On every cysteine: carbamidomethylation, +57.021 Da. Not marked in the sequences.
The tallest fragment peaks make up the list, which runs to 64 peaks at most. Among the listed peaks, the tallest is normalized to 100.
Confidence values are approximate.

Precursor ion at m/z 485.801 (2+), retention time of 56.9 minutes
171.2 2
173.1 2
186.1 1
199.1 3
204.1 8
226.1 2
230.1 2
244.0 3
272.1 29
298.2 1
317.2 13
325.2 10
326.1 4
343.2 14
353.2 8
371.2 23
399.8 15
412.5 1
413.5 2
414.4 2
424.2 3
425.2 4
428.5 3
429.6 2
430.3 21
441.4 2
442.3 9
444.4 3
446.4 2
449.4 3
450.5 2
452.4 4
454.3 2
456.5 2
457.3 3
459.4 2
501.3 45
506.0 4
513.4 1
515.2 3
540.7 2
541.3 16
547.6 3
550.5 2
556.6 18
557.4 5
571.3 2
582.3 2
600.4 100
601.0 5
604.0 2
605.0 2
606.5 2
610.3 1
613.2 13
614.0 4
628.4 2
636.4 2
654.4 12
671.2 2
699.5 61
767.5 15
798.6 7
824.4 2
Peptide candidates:
1. GDVVVAILGK - 99%
Elemental formula: C44H79N11O13 | Monoisotopic mass: 969.5859 Da | Bonds covered: 9 of 9
Fragment annotation:
204.1 y2
244.0 a3
272.1 b3
317.2 y3
343.2 a4
353.2 b4-H2O
371.2 b4
399.8 y8^2
430.3 y4
442.3 a5
452.4 b5-H2O
457.3 y9^2
501.3 y5
541.3 b6
600.4 y6
654.4 b7
699.5 y7
767.5 b8
798.6 y8
824.4 b9

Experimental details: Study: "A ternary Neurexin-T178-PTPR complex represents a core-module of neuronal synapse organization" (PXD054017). The study's record names Mus musculus and Rattus norvegicus. Recorded for this sample: material: brain membrane fraction; treatment: affinity purification with anti-TAFA1; method: Orbitrap Elite, CID top10. Protease for the digest: trypsin. Spectra were acquired by CID fragmentation. Fragments were measured at unit resolution, so match them within 0.5 m/z.